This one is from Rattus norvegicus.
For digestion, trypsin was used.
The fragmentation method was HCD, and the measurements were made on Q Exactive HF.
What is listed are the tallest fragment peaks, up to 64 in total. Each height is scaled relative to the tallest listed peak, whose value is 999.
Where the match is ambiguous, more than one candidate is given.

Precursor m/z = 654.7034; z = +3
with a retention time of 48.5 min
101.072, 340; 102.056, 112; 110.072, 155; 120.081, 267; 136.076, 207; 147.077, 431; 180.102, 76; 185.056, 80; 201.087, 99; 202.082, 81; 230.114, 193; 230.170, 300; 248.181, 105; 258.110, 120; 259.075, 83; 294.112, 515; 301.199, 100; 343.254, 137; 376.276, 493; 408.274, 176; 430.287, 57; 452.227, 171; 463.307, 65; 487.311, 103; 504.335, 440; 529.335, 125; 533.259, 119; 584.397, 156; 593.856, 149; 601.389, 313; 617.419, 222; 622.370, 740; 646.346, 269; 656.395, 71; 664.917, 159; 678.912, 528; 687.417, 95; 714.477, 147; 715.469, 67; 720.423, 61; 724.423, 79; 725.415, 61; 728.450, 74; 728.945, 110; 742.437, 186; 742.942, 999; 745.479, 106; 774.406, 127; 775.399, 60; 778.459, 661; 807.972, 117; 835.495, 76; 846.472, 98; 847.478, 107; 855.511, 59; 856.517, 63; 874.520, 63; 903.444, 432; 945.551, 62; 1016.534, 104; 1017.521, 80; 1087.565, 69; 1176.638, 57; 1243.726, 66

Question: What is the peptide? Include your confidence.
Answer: [+229.1629]-LK[+229.1629]DLEEGIQALM[+15.9949]Q (prob. 0.98)

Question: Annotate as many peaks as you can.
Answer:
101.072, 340 Q immonium; 102.056, 112 E immonium; 110.072, 155 unknown; 120.081, 267 unknown; 136.076, 207 unknown; 147.077, 431 y1; 180.102, 76 unknown; 185.056, 80 unknown; 201.087, 99 unknown; 202.082, 81 unknown; 230.114, 193 y2-64; 230.170, 300 intact tag; 248.181, 105 unknown; 258.110, 120 unknown; 259.075, 83 unknown; 294.112, 515 y2; 301.199, 100 unknown; 343.254, 137 b1; 376.276, 493 unknown; 408.274, 176 b3^2+; 430.287, 57 unknown; 452.227, 171 unknown; 463.307, 65 unknown; 487.311, 103 unknown; 504.335, 440 unknown; 529.335, 125 b5^2+; 533.259, 119 unknown; 584.397, 156 unknown; 593.856, 149 b6^2+; 601.389, 313 unknown; 617.419, 222 unknown; 622.370, 740 b7^2+; 646.346, 269 unknown; 656.395, 71 unknown; 664.917, 159 unknown; 678.912, 528 b8^2+; 687.417, 95 unknown; 714.477, 147 unknown; 715.469, 67 unknown; 720.423, 61 unknown; 724.423, 79 unknown; 725.415, 61 unknown; 728.450, 74 unknown; 728.945, 110 unknown; 742.437, 186 unknown; 742.942, 999 b9^2+; 745.479, 106 unknown; 774.406, 127 unknown; 775.399, 60 unknown; 778.459, 661 b10^2+; 807.972, 117 unknown; 835.495, 76 unknown; 846.472, 98 unknown; 847.478, 107 unknown; 855.511, 59 unknown; 856.517, 63 unknown; 874.520, 63 unknown; 903.444, 432 unknown; 945.551, 62 unknown; 1016.534, 104 unknown; 1017.521, 80 unknown; 1087.565, 69 unknown; 1176.638, 57 unknown; 1243.726, 66 b7
Probable co-eluting peptide: [+229.1629]-DMGIQELAEQLQK[+229.1629] [z=3] - y1 (376.276), y2 (504.335), b3 (533.259), y3 (617.419), b4 (646.346), y4 (745.479), b5 (774.406), y5 (874.520), b6 (903.444), b7 (1016.534), b8 (1087.565)